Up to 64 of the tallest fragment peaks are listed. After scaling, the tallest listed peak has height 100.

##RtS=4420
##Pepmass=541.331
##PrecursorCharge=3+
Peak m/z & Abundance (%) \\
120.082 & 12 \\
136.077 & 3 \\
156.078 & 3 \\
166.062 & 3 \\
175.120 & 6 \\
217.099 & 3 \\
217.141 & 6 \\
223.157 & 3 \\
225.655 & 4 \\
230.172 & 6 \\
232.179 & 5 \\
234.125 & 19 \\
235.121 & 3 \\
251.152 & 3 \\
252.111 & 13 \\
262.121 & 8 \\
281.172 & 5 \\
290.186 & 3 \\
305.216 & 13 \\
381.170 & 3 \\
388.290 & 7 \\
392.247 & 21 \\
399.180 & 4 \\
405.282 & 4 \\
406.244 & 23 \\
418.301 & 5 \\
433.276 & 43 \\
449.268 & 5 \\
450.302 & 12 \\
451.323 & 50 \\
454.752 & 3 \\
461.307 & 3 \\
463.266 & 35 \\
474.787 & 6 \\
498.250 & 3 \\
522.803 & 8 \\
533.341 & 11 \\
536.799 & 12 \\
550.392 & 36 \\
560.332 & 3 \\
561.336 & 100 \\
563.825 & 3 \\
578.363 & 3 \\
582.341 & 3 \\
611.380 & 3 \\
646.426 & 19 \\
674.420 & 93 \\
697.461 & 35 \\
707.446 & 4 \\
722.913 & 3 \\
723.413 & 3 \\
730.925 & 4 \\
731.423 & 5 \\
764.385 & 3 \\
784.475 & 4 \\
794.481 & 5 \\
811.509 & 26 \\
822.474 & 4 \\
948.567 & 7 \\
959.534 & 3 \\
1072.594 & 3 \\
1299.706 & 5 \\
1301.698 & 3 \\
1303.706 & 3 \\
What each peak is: y1+ 451.32, y2+ 550.39, y3+ 697.46, y4+ 811.51, y5+ 948.57, y5++ 474.79, b1+ 433.28, b2+ 561.34, b3+ 674.42, b4++ 406.24, b5++ 463.27, b6+ 1072.59, b6++ 536.80, y4-NH3+ 794.48, b5-NH3++ 454.75, a1+ 405.28, a2+ 533.34, a3+ 646.43, int LH-CO 223.16, int NF-CO 234.13, int LH 251.15, int HN 252.11, int NF 262.12, int HNF 399.18, int HNFV 498.25, imm(F) 120.08, cleaved tag 305.22
Putative IDs:
  (tmtpro)-QQLHNFVK(tmtpro), 99%
Elemental formula: C62[13C]14H122N16[15N]4O18 | Matched intensity: 78% | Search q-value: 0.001 | Protein: Arf-GAP with coiled-coil, ANK repeat and PH domain-containing protein (Acap3, Q6NXL5) | Position in protein: 105-112 | Protein's organism: Mus musculus | Measured neutral mass: 1620.971 Da | Residues the ladder does not order: none

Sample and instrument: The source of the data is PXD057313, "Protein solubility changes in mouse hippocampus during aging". The sample is from Mus musculus. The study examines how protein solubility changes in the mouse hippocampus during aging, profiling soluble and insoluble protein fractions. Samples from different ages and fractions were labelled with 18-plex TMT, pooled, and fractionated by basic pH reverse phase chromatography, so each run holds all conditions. Sample details: run type: fraction series; material: hippocampus; fraction: 13. Digest: trypsin. Measured on Orbitrap Exploris 480 (HCD).